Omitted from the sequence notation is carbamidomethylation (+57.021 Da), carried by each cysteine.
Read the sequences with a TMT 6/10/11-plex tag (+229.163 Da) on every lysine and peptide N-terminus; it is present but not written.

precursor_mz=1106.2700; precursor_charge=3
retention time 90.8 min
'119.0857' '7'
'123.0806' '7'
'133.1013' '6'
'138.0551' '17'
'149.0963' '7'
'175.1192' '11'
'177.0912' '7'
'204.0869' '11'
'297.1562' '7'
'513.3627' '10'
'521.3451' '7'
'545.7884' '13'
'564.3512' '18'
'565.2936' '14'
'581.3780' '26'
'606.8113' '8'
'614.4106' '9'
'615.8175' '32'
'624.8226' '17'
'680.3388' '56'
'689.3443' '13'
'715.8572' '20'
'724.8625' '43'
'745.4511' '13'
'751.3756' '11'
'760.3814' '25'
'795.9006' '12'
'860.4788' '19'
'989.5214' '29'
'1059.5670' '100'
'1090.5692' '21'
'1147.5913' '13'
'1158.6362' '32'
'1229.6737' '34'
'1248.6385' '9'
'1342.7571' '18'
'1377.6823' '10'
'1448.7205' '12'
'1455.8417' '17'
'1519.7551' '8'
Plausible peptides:
#1 AVLTMDETGTEAAAATVLLAVPYSMPPIVR (99%)
Chemical formula: C145[13C]4H247N34[15N]O45S2; Theoretical neutral mass: 3315.7661 Da; Cleavages seen: 18 of 29; Protein match: Serine (or cysteine) peptidase inhibitor, clade A, member 1C (Serpina1c, A0A0R4J0X5); Position in protein: 355-384; Protein's organism: Mus musculus; Stretches of unproven order: A1-L3, A14-V17, P22-M25, P26-V29
Peak annotations:
1059.5670	y9
1229.6737	y11
1158.6362	y10
989.5214	b7
581.3780	y5
1090.5692	b8
860.4788	b6
1342.7571	y12
564.3512	y5-NH3
1455.8417	y13
1147.5913	b9
745.4511	b5
1448.7205	b12
175.1192	y1
1377.6823	b11
513.3627	b3
614.4106	b4
1248.6385	b10
1519.7551	b13

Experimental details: Sampled organism(s): Mus musculus. Sample conditions: strain: C57BL/6N; material: small intestine; extract: glycopeptide enriched (ZIC-HILIC); sex: 5 male and 5 female mice plus pooled reference in one TMT set. The peptides result from digestion with trypsin. Setup: Orbitrap Exploris 240, HCD.